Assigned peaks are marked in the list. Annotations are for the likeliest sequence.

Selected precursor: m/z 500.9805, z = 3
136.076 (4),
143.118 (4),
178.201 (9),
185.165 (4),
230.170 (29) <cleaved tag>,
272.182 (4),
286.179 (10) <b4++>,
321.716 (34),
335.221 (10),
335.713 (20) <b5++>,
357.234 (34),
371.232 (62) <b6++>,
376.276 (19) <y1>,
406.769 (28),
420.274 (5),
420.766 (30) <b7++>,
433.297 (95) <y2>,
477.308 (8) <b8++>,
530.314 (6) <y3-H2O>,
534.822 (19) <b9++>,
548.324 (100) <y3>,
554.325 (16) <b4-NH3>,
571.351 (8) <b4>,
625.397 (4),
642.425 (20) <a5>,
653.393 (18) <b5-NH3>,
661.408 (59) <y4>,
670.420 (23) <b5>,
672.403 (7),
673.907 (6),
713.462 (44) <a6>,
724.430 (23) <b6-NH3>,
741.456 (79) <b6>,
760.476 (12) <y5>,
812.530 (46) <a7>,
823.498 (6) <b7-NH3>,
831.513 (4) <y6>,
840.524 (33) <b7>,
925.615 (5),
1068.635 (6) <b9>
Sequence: (+229.16)-RGAGVAVLDGK(+229.16) (almost certain, 99%)
Modifications: a TMT 6/10/11-plex tag on the N-terminus and a TMT 6/10/11-plex tag on K11
Formula: C60[13C]8H119N17[15N]2O18
Theoretical neutral mass: 1499.9190 Da
Bonds covered: 7 of 10
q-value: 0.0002
Protein match: Influenza virus NS1A-binding protein homolog (Ivns1abp, Q920Q8)
Observed mass: 1499.920 Da

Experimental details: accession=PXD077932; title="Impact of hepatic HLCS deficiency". Source species: Mus musculus. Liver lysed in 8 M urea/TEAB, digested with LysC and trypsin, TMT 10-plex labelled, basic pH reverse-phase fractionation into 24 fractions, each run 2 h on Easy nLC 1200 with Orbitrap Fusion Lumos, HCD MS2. Sample details: run type: fraction series; material: liver; genotype: Hlcs floxed; time: 24 h fasted; tmt mix: eGFP-injected control and iCre-injected Hlcs liver knockout; fraction: 6. The digesting enzyme was trypsin. For these measurements the instrument was Orbitrap Fusion Lumos and fragmentation was done by HCD.